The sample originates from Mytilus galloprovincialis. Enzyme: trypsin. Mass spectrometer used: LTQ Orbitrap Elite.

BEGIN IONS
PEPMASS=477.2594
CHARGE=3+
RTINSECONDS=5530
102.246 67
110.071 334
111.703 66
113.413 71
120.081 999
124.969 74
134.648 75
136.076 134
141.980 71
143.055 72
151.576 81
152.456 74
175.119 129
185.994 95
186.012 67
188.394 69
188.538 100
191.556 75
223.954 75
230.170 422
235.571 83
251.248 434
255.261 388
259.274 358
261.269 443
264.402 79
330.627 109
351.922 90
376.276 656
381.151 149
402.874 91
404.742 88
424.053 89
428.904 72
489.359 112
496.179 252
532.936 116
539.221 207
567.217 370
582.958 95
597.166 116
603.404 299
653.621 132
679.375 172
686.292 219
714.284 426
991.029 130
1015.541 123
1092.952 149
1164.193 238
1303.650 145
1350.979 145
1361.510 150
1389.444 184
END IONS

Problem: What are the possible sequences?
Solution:
* HGGEDAFINIK[TMT6plex]	99%

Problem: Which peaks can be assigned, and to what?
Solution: 110.071: imm. H, 120.081: imm. F, 230.170: intact tag, 376.276: y1, 381.151: b4, 489.359: y2, 496.179: b5, 539.221: a6, 567.217: b6, 603.404: y3, 686.292: a7, 714.284: b7

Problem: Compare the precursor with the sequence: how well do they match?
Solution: Compared with the calculated m/z (477.2594), the error amounts to 0.0 ppm.

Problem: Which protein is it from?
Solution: Uncharacterized protein (MGAL_10B018108, A0A8B6ES13), residues 230 to 240.

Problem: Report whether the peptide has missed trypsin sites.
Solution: No missed cleavages.

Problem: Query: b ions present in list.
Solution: b4, b5, b6 and b7.